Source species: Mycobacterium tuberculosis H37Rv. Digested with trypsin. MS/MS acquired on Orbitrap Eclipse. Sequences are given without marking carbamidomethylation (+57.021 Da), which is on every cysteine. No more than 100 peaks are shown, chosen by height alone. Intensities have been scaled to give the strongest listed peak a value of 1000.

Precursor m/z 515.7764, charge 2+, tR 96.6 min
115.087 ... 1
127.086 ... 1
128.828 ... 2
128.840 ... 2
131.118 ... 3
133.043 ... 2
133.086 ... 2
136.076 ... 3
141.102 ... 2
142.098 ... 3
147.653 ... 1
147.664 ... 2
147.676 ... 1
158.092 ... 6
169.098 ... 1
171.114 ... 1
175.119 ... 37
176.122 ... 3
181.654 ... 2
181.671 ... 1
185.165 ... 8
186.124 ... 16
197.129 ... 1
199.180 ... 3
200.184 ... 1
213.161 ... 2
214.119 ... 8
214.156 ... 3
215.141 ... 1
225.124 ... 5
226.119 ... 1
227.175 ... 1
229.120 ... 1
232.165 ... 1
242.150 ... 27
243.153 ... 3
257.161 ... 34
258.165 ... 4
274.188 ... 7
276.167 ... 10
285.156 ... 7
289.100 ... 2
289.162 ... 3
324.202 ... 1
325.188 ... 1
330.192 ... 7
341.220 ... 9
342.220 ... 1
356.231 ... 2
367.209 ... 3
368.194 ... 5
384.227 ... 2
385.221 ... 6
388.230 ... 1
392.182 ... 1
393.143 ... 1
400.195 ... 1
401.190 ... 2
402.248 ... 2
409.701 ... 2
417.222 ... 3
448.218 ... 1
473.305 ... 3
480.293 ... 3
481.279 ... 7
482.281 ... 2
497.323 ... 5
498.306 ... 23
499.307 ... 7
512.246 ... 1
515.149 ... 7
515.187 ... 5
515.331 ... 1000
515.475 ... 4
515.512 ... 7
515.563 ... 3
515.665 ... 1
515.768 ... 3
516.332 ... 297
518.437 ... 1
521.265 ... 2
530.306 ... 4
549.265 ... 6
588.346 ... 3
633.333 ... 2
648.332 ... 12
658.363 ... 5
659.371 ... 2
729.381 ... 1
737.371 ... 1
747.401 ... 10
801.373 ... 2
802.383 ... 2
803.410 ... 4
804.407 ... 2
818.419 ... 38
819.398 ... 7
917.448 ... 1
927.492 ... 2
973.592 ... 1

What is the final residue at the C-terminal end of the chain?
Arginine, R.

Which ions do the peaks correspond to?
175.12 y1
289.16 y2
417.22 y3
530.31 y4
658.36 y5
409.70 y6++
213.16 b2
158.09 y1-NH3
400.20 y3-NH3
801.37 y6-NH3
401.19 y6-NH3++
185.17 a2
133.04 imm C(cam)
176.12 y1 M+1
659.37 y5 M+1
802.38 y6-NH3 M+1

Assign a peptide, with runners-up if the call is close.
LVCQIQNR - 99%

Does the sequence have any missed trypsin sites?
It has none.

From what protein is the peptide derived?
Nitronate monooxygenase (Rv0021c, P71591), residues 113 to 120.